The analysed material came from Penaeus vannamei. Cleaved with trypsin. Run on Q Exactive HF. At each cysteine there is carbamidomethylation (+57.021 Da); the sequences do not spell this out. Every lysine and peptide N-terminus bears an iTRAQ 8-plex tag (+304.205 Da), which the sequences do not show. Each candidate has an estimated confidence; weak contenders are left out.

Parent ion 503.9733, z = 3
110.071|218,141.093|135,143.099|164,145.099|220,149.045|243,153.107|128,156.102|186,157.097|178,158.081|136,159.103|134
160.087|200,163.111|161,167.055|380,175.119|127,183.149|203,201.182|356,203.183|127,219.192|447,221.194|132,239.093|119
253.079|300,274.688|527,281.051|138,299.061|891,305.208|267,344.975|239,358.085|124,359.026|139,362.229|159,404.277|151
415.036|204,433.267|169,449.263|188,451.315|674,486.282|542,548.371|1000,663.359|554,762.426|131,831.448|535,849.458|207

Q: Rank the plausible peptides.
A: {"GSVDVSIPK": "very high, 99%"}

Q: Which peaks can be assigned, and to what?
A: [(451.32, "y1"), (548.37, "y2"), (274.69, "y2++"), (362.23, "b1"), (449.26, "b2"), (663.36, "b4"), (762.43, "b5"), (849.46, "b6"), (831.45, "b6-H2O"), (305.21, "tag ion")]

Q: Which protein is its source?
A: Synergin gamma (C7M84_002170, A0A423TRM7), residues 991 to 999.